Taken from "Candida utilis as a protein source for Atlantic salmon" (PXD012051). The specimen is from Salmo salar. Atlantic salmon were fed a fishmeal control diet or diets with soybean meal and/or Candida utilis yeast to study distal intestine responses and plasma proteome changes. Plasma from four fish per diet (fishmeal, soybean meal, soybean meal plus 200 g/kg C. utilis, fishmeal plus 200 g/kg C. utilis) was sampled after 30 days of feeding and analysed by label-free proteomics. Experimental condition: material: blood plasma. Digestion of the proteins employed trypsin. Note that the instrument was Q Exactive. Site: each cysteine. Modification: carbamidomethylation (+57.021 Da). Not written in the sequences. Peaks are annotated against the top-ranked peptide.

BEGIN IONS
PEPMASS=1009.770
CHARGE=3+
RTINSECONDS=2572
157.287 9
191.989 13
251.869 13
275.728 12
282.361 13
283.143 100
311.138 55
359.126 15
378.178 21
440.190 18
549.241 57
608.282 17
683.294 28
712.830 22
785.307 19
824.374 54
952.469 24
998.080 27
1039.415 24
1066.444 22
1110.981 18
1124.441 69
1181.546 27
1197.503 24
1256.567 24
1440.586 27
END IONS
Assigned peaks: [(283.143, "a2"), (549.241, "y5"), (311.138, "b2"), (824.374, "y7"), (1181.546, "y10"), (952.469, "y8"), (1066.444, "b9"), (712.830, "y12 2+"), (378.178, "y3"), (1110.981, "y19 2+"), (440.190, "TSHN internal")]
Match: FYTSHNGMQFSTSDKDNDKFQGNCAK [fairly confident]
Modified residues: only the fixed ones; Formula: C128H187N37O45S2; Calculated monoisotopic mass: 3026.2923 Da; Bonds covered: 9 of 25; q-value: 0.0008; Source protein: Fibrinogen gamma chain (fgg, A0A1S3RF10); Location: 322-347; Protein's organism: Salmo salar; Neutral mass: 3026.288 Da; Residues whose order the peaks leave open: F1-Y2, T3-G7, M8-Q9, F10-D14, K15-D16, N17-D18, F20-Q21, G22-N23, C24-K26